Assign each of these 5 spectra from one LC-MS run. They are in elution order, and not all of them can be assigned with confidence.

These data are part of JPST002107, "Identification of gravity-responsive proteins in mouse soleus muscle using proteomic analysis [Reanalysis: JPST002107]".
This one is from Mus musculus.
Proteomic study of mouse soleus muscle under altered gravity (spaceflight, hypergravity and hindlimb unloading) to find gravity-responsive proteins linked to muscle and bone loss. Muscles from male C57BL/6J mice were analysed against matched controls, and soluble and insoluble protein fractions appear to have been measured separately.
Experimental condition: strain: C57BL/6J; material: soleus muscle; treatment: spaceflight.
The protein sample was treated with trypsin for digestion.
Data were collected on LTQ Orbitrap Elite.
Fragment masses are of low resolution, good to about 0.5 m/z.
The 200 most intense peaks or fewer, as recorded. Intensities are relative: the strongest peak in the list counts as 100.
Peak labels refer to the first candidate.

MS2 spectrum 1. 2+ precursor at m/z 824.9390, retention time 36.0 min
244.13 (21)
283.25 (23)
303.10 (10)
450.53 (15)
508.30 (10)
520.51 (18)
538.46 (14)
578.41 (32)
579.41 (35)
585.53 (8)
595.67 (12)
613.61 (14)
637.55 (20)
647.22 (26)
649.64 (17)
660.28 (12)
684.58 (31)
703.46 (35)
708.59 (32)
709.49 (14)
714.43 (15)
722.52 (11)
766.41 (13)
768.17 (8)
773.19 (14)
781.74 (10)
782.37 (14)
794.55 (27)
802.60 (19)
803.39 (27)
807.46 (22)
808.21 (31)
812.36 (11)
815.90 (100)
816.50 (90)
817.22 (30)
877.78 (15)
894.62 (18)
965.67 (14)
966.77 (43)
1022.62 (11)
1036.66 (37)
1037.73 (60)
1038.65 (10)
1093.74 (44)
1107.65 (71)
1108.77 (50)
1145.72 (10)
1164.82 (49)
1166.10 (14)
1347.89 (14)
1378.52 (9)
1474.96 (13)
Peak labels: y4 (579.41), y5 (708.59), y7 (965.67), y8 (1036.66), y9 (1107.65), y10^2 (647.22), y11^2 (703.46), b2 (244.13), b5 (613.61), b6 (684.58), b12 (1474.96), b7-18 (794.55), prec-18^2 (815.90), y5 M+1 (709.49), y9 M+1 (1108.77)
Proposed peptides:
* ENLK[+57.0215]AAQEEYIKR (prob. 70%)

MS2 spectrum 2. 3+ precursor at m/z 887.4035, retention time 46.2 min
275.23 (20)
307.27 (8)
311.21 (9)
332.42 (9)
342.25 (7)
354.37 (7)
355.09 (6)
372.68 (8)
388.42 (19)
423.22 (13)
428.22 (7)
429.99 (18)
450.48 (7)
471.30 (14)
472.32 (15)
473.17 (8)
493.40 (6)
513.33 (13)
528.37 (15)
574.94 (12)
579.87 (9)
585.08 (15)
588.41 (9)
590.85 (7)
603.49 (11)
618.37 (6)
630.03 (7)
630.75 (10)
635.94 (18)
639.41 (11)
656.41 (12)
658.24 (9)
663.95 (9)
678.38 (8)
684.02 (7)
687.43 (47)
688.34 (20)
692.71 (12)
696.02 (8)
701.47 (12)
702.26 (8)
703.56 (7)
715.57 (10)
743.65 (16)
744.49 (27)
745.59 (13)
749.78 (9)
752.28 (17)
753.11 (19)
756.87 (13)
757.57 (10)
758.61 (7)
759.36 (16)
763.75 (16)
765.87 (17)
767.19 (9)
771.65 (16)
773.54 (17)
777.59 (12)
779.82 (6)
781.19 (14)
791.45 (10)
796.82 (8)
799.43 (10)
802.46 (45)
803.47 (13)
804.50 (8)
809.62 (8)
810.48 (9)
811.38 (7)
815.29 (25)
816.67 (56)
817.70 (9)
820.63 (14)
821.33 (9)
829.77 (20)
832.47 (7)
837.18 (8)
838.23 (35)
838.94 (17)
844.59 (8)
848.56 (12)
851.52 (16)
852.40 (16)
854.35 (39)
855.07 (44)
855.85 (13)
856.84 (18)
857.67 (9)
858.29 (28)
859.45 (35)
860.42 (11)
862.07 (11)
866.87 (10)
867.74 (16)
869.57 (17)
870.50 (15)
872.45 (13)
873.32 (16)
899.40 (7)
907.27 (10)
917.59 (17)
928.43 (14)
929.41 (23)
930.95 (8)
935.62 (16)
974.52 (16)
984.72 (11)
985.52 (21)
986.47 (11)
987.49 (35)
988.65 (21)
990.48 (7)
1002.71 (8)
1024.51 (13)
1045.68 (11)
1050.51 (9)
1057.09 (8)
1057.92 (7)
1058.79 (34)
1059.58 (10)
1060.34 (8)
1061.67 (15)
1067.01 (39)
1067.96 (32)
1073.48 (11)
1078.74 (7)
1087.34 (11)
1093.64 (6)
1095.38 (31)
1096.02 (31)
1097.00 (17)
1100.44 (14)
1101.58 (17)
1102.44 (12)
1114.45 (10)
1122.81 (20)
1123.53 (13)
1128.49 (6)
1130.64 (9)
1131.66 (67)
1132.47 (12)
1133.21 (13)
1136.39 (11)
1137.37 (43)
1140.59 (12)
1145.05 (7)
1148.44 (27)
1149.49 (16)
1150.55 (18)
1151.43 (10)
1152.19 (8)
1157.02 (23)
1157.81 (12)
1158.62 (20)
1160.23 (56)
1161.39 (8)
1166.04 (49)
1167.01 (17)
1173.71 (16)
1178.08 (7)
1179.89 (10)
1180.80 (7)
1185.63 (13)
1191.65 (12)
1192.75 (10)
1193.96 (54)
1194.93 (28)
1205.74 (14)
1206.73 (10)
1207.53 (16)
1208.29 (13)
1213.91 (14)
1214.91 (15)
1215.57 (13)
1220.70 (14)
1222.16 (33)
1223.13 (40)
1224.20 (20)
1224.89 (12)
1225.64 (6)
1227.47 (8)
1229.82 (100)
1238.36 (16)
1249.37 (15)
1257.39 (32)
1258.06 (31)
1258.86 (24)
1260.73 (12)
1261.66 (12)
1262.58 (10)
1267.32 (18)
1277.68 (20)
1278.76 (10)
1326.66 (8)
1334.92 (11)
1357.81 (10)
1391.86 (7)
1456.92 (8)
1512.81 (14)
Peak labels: y6 (687.43), y7 (802.46), y8 (917.59), y10 (1148.44), y11 (1277.68), y11^2 (639.41), y12^2 (696.02), y15^2 (838.23), y18^2 (1067.01), y19^2 (1131.66), b4 (528.37), b7 (985.52), b7^2 (493.40), b12^2 (756.87), b14^2 (872.45), b20^2 (1222.16), b21^2 (1257.39), y8-18 (899.40), y7 M+1 (803.47), b7 M+1 (986.47), y10 M+1 (1149.49), y11 M+1 (1278.76)
Proposed peptides:
* [+57.0215]-VNKEC[+57.0215]C[+57.0215]HGDLLEC[+57.0215]ADDRAELAK (prob. 25%)
* VNKEC[+57.0215]C[+57.0215]H[+57.0215]GDLLEC[+57.0215]ADDRAELAK (prob. 20%)
* VNK[+57.0215]EC[+57.0215]C[+57.0215]HGDLLEC[+57.0215]ADDRAELAK (prob. 15%)
* VNKE[+57.0215]C[+57.0215]C[+57.0215]HGDLLEC[+57.0215]ADDRAELAK (prob. 15%)
Localization is not certain.

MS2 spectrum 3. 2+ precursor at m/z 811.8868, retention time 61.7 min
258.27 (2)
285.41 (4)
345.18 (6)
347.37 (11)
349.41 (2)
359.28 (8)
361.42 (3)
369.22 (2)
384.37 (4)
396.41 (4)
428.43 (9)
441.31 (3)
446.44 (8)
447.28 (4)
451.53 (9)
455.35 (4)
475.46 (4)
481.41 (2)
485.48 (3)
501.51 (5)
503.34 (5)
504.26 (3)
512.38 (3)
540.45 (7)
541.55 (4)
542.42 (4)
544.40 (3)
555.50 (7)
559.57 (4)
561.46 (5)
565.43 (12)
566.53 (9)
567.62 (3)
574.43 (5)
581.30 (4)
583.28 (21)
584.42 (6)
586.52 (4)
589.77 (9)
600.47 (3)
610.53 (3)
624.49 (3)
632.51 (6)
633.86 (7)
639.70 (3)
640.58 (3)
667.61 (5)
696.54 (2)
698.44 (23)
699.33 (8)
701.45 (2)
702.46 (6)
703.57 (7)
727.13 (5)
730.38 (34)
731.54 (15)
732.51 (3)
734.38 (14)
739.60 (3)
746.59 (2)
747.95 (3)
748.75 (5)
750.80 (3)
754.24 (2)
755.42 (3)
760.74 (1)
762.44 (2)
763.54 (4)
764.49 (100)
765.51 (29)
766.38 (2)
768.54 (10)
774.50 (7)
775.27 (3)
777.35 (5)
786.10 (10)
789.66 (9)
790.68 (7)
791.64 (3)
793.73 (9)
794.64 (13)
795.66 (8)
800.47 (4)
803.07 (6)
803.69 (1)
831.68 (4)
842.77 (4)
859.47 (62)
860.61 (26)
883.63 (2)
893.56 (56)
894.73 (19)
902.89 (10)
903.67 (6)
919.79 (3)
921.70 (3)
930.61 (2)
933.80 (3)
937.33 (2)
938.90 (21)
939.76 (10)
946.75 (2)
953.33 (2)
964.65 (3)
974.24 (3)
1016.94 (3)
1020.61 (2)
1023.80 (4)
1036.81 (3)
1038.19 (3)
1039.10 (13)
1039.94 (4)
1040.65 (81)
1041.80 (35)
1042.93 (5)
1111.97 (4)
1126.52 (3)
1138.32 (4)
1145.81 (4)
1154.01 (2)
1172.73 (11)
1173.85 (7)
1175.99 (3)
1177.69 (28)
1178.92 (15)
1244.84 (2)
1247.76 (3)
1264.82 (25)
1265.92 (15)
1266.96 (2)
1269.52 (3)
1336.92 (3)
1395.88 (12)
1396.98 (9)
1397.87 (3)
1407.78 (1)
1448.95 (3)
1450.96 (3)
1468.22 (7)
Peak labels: y3 (451.53), y6 (764.49), y7 (893.56), y8 (1040.65), y9 (1177.69), y9^2 (589.77), y10 (1264.82), y11 (1395.88), y11^2 (698.44), b3 (359.28), b4 (446.44), b5 (583.28), b6 (730.38), b7 (859.47), b10 (1172.73), y6-18 (746.59), b4-18 (428.43), b5-18 (565.43), b5 M+1 (584.42), b6 M+1 (731.54), y6 M+1 (765.51), b7 M+1 (860.61), y7 M+1 (894.73), y8 M+1 (1041.80), b10 M+1 (1173.85), y10 M+1 (1265.92), y11 M+1 (1396.98)
Proposed peptides:
* [+57.0215]-VAMSHFEPSEYIR (prob. 65%)
* VAM[+57.0215]SHFEPSEYIR (prob. 5%)
Localization is not certain.

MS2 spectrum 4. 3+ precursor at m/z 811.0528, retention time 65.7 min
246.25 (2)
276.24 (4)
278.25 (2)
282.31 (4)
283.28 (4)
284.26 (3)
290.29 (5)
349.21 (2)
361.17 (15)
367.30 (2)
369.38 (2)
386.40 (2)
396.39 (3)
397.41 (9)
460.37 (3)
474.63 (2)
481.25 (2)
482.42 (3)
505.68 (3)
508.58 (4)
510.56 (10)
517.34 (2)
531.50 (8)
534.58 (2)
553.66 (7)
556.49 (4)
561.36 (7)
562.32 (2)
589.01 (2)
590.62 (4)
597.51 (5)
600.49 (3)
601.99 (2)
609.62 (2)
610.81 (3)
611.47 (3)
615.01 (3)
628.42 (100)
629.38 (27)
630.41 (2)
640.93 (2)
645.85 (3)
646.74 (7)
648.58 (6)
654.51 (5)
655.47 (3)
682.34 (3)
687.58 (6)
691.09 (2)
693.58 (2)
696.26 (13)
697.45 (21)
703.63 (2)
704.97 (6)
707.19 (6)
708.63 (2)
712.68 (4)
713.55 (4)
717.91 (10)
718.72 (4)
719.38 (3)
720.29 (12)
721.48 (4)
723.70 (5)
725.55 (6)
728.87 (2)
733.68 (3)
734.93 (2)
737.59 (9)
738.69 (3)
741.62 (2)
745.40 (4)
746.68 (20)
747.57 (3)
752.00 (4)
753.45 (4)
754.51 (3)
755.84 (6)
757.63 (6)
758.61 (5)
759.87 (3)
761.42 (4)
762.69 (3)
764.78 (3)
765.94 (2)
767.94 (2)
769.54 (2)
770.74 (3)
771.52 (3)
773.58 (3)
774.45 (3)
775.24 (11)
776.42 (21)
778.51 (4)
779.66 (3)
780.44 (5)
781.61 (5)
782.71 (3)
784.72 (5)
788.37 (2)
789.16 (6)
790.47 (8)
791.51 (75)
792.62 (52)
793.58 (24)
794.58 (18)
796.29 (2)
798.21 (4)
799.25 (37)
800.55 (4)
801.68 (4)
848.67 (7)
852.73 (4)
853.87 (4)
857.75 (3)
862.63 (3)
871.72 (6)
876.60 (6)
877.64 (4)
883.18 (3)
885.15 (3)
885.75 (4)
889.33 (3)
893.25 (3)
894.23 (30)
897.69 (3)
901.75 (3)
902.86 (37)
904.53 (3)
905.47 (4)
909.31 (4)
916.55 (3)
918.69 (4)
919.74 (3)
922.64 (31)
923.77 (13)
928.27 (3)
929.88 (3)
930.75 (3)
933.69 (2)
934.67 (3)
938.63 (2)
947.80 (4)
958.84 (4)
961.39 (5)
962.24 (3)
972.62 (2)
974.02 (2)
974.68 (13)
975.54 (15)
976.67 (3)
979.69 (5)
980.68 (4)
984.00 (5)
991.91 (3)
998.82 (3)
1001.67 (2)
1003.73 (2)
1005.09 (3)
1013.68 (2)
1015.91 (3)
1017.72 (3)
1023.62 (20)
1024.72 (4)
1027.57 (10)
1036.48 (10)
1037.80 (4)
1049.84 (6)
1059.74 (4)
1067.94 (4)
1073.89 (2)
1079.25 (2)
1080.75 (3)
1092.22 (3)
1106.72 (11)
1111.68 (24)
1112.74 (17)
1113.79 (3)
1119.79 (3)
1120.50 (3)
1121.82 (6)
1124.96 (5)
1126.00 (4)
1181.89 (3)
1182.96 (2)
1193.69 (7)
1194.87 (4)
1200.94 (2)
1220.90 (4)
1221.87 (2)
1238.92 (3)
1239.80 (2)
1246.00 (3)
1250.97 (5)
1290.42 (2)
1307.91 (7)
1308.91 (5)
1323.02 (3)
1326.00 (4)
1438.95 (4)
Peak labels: y2 (290.29), y3 (361.17), y6 (628.42), y7 (791.51), y8 (922.64), y9 (1023.62), b7 (876.60), b8 (975.54), b9 (1106.72), b10 (1193.69), b16^2 (902.86), b19^2 (1036.48), b14-18^2 (746.68), b13-18^2 or b13-17^2 (696.26), y6 M+1 (629.38), y8 M+1 (923.77), b8 M+1 (976.67), y9 M+1 (1024.72), b10 M+1 (1194.87)
Proposed peptides:
* [+57.0215]-KDLYANNVMSGGTTMYPGIADR (prob. 25%)
* K[+57.0215]DLYANNVMSGGTTMYPGIADR (prob. 25%)
* KD[+57.0215]LYANNVMSGGTTMYPGIADR (prob. 20%)
Localization is not certain.

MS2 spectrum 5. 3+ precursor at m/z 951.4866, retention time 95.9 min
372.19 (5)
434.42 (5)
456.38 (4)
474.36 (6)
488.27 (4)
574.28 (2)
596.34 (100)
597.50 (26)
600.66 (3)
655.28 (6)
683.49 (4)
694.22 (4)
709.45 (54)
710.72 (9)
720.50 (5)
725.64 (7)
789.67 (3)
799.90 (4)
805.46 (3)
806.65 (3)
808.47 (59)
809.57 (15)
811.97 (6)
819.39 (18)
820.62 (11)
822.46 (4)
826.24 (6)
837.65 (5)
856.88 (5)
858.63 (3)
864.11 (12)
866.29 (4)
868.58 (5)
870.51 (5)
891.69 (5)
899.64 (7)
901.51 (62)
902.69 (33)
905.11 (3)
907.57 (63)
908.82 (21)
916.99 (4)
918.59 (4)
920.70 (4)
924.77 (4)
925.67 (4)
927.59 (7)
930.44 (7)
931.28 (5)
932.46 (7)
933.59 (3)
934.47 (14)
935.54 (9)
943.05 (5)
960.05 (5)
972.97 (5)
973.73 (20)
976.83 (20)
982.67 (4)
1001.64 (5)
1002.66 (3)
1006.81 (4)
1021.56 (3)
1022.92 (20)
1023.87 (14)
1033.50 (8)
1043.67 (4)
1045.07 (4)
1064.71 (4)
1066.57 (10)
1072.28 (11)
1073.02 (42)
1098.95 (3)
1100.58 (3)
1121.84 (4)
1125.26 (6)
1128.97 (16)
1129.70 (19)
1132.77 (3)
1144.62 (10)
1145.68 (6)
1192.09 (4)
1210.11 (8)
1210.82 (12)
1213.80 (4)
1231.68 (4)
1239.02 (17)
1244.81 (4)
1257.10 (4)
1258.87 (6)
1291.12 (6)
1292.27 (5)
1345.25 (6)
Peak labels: y6 (596.34), y7 (709.45), y8 (808.47), y9 (907.57), y16^2 (870.51), y18^2 (976.83), y22^2 (1210.11), y23^2 (1239.02), y24^3 (864.11), b8 (901.51), b17^2 (973.73), b18^2 (1022.92), b19^2 (1072.28), b20^2 (1128.97), b24^2 (1291.12), y6 M+1 (597.50), y8 M+1 (809.57), b8 M+1 (902.69)
Proposed peptides:
* [+43.0058]-GYLGPEQLPDC[+57.0215]LKGC[+57.0215]DVVVIPAGVPR (prob. 65%)